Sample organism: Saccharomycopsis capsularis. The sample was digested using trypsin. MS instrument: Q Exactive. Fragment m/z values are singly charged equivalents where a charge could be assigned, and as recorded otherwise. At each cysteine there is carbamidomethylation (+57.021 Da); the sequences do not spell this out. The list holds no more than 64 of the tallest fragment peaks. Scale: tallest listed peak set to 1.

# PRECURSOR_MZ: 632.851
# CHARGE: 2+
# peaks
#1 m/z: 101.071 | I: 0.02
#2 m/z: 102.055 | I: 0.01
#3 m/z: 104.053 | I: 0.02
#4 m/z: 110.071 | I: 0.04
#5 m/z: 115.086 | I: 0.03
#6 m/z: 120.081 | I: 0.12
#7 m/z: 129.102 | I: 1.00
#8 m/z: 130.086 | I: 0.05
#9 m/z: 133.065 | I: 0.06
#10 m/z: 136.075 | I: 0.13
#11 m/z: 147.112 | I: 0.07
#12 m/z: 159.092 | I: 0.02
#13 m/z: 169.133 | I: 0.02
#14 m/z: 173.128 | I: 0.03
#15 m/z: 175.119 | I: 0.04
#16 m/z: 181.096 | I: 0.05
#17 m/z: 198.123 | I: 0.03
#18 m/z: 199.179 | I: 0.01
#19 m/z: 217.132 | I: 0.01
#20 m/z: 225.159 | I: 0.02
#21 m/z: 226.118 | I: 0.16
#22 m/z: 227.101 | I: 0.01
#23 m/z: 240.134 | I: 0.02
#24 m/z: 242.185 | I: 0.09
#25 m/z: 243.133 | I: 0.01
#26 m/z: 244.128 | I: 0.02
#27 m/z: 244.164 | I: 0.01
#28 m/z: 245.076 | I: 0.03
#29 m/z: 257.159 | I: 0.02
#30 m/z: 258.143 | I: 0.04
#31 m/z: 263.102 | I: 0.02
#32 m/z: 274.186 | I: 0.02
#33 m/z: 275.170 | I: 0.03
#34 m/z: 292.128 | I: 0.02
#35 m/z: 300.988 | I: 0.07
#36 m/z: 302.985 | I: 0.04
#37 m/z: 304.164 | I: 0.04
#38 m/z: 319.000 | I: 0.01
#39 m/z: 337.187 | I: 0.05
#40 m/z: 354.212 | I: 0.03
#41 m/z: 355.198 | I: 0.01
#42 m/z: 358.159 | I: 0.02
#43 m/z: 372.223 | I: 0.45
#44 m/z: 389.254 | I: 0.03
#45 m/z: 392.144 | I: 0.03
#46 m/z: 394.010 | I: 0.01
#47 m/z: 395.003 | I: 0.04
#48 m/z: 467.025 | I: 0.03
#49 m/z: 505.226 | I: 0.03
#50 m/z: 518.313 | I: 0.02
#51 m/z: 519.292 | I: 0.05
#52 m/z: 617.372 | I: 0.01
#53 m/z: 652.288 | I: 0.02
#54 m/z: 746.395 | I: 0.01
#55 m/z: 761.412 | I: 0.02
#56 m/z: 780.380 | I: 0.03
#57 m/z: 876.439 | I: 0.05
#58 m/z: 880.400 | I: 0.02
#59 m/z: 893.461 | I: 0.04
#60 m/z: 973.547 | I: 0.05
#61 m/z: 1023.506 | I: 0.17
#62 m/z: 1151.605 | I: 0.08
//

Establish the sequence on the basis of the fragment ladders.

Precursor record: m/z 632.851 | charge 2+ | neutral mass 1263.687 Da.

Start at 19.018 (water plus a proton) and follow the y series from the C-terminus:
y1 147.112: +128.094 = K
y2 275.170: +128.058 = Q
y3 372.223: +97.053 = P
y4 519.292: +147.069 = F
y6 761.412: +242.120 = a gap that could be E + L/I, or K + N, or N + Q
y7 876.439: +115.027 = D
y8 1023.506: +147.067 = F
y9 1151.605: +128.099 = K
What is left from the last y ion to MH+: 113.09 = L/I

Starting from a proton (1.007), the b series reads from the N-terminus:
b2 242.185: +241.178 = a gap that could be K + L/I
b3 389.254: +147.069 = F
b 746.395: +357.141 = a stretch that the mass alone does not identify
b 893.461: +147.066 = F
Mass difference, last b ion to MH+ minus H2O: 353.22 = a stretch that the mass alone does not identify

Sequence with mass gaps: LKFD<gap 242.120>FPQK. Any L could be I.

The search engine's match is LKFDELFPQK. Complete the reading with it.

242.120 = EL (calculated 242.127)
Its calculated mass is 1263.686 Da, and the precursor gives 1263.687.

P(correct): 99%
Labelled peaks: 101.07 [Q immonium], 102.06 [E immonium], 120.08 [F immonium], 129.10 [y1-H2O], 130.09 [y1-NH3], 147.11 [y1], 225.16 [b2-NH3], 242.19 [b2], 257.16 [y2-H2O], 258.14 [y2-NH3], 275.17 [y2], 354.21 [y3-H2O], 355.20 [y3-NH3], 358.16 [int(DEL)], 372.22 [y3], 389.25 [b3], 392.14 [int(FDE)], 505.23 [int(FDEL)], 519.29 [y4], 746.40 [b6], 761.41 [y6], 876.44 [y7], 893.46 [b7], 1023.51 [y8], 1151.61 [y9]